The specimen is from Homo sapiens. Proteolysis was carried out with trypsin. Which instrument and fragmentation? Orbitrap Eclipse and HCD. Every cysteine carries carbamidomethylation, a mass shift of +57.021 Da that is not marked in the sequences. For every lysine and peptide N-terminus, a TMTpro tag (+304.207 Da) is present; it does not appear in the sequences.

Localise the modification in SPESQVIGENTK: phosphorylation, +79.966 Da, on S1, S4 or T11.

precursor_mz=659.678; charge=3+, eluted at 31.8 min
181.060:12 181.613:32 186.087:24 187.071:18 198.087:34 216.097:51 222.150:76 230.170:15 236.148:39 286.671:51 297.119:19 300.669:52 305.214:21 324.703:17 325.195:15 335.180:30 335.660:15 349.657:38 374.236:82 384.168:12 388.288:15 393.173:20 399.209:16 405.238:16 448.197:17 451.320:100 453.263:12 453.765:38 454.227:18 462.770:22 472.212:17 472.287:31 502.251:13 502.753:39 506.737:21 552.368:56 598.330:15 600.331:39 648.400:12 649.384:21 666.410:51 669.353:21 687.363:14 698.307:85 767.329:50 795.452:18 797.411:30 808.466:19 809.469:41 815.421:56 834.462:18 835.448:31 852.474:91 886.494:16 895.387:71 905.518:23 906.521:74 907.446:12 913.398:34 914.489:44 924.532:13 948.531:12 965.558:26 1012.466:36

The location is S1: S[Phospho]PESQVIGENTK. The ion evidence from b1 at 472.212 and b3 at 698.307 matches a modified S1 and not a modification on S4. Checked against y2 at 552.368, b3 at 698.307 and y5 at 852.474: S1 fits, no fit for T11.

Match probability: 99%
Matched peaks: 187.071 (internal GE); 198.087 (internal SQ-H2O); 216.097 (internal SQ); 305.214 (cleaved tag); 324.703 (y3-H2O++); 325.195 (y3-NH3++); 451.320 (y1); 472.212 (b1); 552.368 (y2); 600.331 (b3-H3PO4); 648.400 (y3-H2O); 649.384 (y3-NH3); 666.410 (y3); 687.363 (b4-H3PO4); 698.307 (b3); 767.329 (b4-H2O); 795.452 (y4); 815.421 (b5-H3PO4); 834.462 (y5-H2O); 835.448 (y5-NH3); 852.474 (y5); 895.387 (b5-H2O); 913.398 (b5); 914.489 (b6-H3PO4); 948.531 (y6-NH3); 965.558 (y6); 1012.466 (b6)